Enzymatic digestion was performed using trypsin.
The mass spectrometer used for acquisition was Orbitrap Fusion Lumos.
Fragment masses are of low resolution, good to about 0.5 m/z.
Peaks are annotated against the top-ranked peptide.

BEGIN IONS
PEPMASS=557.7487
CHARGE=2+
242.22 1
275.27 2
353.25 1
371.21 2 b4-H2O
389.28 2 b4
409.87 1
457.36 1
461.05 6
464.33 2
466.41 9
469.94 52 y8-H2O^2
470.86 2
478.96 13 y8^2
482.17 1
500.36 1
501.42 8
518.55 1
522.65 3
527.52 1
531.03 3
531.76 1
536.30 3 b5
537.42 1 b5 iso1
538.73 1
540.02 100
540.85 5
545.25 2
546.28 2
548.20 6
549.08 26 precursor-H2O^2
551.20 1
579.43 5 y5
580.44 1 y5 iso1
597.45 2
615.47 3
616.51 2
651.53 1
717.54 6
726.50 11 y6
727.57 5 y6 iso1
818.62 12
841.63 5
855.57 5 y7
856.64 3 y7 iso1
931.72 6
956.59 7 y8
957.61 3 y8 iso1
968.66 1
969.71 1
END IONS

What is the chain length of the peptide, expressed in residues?
Peptide length = 10 residues.

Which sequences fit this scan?
1. ASTEFDTTDK - confident

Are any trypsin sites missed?
The peptide contains none.

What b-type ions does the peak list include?
b4 and b5.

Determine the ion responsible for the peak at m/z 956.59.
m/z 956.59 is due to y8, that is, the last 8 residues (TEFDTTDK), charge 1+.